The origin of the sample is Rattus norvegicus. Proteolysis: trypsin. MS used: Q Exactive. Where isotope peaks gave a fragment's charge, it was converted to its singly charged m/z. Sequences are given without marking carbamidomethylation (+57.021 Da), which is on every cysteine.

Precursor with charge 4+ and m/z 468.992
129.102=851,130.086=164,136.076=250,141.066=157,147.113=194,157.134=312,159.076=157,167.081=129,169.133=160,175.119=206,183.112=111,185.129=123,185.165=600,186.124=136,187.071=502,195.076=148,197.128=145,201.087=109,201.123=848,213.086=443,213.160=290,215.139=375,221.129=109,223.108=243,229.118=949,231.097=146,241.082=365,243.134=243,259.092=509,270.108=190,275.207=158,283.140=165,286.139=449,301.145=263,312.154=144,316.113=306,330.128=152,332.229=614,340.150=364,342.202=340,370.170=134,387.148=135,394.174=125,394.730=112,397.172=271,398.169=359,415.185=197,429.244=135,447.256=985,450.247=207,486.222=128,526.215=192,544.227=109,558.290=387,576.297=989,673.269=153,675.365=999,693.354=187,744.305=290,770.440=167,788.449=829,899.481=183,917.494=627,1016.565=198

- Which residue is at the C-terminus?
  That is lysine (K).

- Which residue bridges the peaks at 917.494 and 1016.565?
  The gap amounts to 99.071; the matching residue is valine (V) at residue mass 99.068.

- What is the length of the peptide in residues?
  Residues: 17.

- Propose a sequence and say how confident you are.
  EEVGEEAIVELVEN(deam)GKK [99%]

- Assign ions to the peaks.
  y1-H2O 129.10, y1-NH3 130.09, y1 147.11, int AI-CO 157.13, int GE-CO 159.08, int AI 185.13, int IV-CO 185.17, int GK 186.12, int GE 187.07, int EA 201.09, int EV-CO 201.12, int IV 213.16, int EL-CO 215.14, int EV 229.12, a2 231.10, b2-H2O 241.08, int EL 243.13, b2 259.09, y2 275.21, int EVG 286.14, int GEE 316.11, int EEA 330.13, y3 332.23, b3-H2O 340.15, int IVE 342.20, int GEEA 387.15, y7^2+ 394.73, b4-H2O 397.17, b4 415.19, y4-H2O 429.24, y4 447.26, y8-H2O^2+ 450.25, b5-H2O 526.22, b5 544.23, y5-H2O 558.29, y5 576.30, b6 673.27, y6 675.37, b7 744.31, y7-H2O 770.44, y7 788.45, y8-H2O 899.48, y8 917.49, y9 1016.57

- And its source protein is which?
  Myosin-9 (Myh9, Q62812), residues 48 to 64.

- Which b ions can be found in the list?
  b2, b4, b5, b6 and b7.

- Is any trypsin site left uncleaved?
  The number of missed sites is 1: after K16.

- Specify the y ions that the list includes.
  y1, y2, y3, y4, y5, y6, y7, y8 and y9.